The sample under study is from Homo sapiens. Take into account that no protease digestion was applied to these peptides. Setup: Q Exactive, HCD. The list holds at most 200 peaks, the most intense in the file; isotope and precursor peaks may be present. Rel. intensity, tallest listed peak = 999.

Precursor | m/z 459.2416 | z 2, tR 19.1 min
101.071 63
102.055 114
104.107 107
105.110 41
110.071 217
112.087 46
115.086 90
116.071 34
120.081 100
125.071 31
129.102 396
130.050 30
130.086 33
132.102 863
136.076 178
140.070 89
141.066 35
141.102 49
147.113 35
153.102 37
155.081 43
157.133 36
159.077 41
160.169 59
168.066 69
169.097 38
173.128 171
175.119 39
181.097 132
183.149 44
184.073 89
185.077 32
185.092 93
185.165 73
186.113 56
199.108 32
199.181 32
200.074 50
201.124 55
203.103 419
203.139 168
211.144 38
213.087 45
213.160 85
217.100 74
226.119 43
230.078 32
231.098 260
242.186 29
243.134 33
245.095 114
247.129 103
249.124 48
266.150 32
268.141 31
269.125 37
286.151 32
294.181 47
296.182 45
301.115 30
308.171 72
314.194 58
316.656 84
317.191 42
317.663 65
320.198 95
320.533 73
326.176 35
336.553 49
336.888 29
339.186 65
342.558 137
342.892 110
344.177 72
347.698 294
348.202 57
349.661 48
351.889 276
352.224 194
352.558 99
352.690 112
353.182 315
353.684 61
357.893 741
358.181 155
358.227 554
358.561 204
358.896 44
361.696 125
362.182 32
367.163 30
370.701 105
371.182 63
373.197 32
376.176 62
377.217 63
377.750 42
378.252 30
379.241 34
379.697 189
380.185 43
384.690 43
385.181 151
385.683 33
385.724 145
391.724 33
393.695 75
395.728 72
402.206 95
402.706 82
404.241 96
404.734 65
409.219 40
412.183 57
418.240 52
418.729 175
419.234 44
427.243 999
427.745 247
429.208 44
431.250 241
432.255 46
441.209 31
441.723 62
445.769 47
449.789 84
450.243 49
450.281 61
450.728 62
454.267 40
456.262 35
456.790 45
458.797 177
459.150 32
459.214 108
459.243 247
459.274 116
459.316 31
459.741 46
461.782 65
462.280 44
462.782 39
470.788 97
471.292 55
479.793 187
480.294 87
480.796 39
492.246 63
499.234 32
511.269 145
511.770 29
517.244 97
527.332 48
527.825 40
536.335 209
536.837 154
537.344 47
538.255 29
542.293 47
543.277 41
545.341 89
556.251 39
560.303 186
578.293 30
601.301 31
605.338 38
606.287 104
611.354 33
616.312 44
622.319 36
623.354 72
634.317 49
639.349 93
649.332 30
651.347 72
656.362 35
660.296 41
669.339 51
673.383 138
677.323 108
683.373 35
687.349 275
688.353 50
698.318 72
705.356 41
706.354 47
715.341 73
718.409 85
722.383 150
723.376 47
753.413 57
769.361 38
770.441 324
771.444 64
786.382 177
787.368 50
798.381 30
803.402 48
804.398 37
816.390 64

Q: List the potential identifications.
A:
1. M[+15.9949]PIKDNAL, probability 98%

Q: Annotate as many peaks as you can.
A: 132.102 y1+, 203.139 y2+, 560.303 y5+, 673.383 y6+, 770.441 y7+, 385.724 y7++, 245.095 b2+, 358.181 b3+, 601.301 b5+, 715.341 b6+, 786.382 b7+, 393.695 b7++, 542.293 y5-H2O+, 543.277 y5-NH3+, 656.362 y6-NH3+, 753.413 y7-NH3+, 181.097 b2-CH4SO+, 294.181 b3-CH4SO+, 651.347 b6-CH4SO+, 698.318 b6-NH3+, 349.661 b6-NH3++, 722.383 b7-CH4SO+, 769.361 b7-NH3+, 384.690 b7-H2O++, 385.181 b7-NH3++, 217.100 a2+, 687.349 a6+, 427.243 prec-CH4SO++, 450.728 prec-NH3++, 459.243 prec++, 301.115 internal-DNA, 429.208 internal-KDNA, 454.267 internal-PIKD, 639.349 internal-PIKDNA, 385.683 b7-NH3++ iso1, 427.745 prec-CH4SO++ iso1, 459.741 prec++ iso1, 688.353 a6+ iso1, 771.444 y7+ iso1

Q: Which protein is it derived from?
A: Ligand-dependent nuclear receptor-interacting factor 1 (LRIF1, Q5T3J3), residues 350 to 357.